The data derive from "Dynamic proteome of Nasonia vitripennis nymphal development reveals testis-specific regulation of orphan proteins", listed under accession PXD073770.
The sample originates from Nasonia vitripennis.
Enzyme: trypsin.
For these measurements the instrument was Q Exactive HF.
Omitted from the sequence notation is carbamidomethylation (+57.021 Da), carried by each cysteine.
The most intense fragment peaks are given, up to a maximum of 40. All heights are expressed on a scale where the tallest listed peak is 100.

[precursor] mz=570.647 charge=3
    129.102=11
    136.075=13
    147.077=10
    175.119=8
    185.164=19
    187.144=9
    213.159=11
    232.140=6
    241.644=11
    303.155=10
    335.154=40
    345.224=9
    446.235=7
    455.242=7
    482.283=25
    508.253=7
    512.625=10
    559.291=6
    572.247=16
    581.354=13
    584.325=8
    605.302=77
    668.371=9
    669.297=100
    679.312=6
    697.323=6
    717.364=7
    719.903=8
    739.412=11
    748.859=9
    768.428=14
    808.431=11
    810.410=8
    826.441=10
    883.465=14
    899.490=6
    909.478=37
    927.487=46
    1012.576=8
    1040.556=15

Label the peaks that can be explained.
147.08 a2
175.12 y1
232.14 y2
241.64 y4^2+
345.22 y3
482.28 y4
512.63 y14^3+
581.35 y5
584.33 y10^2+
719.90 y13^2+
768.43 y14^2+

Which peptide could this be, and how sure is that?
1. SSPTGIKEDTLVHIGR, probability 99%
Likely co-fragmented peptide: VLSRPDASTLPSM[+15.9949]YR, 3+, precursor 570.29. Ions: b2 213.16, y4 572.25, b6 668.37, y5 669.30, b7 739.41, b8 826.44, b9 927.49